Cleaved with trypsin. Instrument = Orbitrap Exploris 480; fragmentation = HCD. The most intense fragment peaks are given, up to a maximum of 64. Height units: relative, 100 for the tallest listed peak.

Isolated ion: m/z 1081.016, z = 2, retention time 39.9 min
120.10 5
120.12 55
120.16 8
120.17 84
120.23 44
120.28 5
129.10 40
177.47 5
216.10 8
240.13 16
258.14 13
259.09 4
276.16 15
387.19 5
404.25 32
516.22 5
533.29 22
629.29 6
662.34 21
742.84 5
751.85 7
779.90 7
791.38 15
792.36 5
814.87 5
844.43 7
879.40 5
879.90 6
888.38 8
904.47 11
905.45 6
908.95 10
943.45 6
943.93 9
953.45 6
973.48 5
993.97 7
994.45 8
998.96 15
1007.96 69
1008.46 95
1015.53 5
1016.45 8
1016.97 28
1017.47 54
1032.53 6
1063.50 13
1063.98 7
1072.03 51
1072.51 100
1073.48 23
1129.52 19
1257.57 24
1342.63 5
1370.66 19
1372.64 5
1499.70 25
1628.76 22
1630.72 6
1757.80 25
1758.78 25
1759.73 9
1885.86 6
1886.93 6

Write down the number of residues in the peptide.
17 residues.

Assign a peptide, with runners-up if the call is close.
SQEEEERQLQLEEEKEK
Reliability: firm, 99%

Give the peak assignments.
276.16 = y2 | 404.25 = y3 | 533.29 = y4 | 662.34 = y5 | 791.38 = y6 | 904.47 = y7 | 1032.53 = y8 | 779.90 = y12²⁺ | 844.43 = y13²⁺ | 908.95 = y14²⁺ | 973.48 = y15²⁺ | 216.10 = b2 | 888.38 = b7 | 1129.52 = b9 | 1257.57 = b10 | 629.29 = b10²⁺ | 1370.66 = b11 | 1499.70 = b12 | 1628.76 = b13 | 814.87 = b13²⁺ | 1757.80 = b14 | 879.40 = b14²⁺ | 1885.86 = b15 | 943.45 = b15²⁺ | 1007.96 = b16²⁺ | 129.10 = y1-H2O | 258.14 = y2-H2O | 998.96 = b16-H2O²⁺ | 1072.03 = parent-H2O²⁺ | 1072.51 = parent-NH3²⁺ | 259.09 = int(EE) | 387.19 = int(EEK) | 879.90 = b14²⁺+i | 1008.46 = b16²⁺+i

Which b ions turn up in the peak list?
b2, b7, b9, b10, b11, b12, b13, b14, b15 and b16.